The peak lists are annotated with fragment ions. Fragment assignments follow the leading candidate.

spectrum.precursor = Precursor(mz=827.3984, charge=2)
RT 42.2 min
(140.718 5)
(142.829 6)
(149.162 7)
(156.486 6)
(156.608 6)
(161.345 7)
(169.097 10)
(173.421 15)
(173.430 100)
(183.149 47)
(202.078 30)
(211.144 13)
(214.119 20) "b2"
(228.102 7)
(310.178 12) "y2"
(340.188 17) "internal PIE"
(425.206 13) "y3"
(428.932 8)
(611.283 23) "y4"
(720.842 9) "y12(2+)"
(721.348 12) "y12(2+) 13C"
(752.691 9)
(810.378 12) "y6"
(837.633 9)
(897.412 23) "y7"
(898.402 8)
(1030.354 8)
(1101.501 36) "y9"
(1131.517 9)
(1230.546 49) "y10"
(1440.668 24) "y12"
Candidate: VNPIEGFSAQWDYK (99%)
Modified residues: none
Calculated monoisotopic mass: 1652.7835 Da
Mass error: -0.7 ppm
Explained intensity: 44%
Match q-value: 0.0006
Observed mass: 1652.782 Da

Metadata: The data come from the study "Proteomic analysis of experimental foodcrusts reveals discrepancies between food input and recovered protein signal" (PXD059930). Salmon, beef fat and beetroot were mixed in 20% steps (21 mixtures), cooked repeatedly in ceramic vessels and the charred foodcrust was sampled after the 1st, 5th and 9th cooking and after 52 days of burial. Proteomics tested how well the recovered proteins reflect the food input. This deposit holds a few food reference runs and a foodcrust run. Foodcrust extracted in 6 M GuHCl, reduced/alkylated (TCEP/CAA), SP3 bead clean-up, trypsin digestion, C18 ZipTip desalting; nanoLC C18 on Orbitrap Fusion, positive mode DDA top12, HCD. The digest was prepared with trypsin. Measured on Orbitrap Fusion (HCD).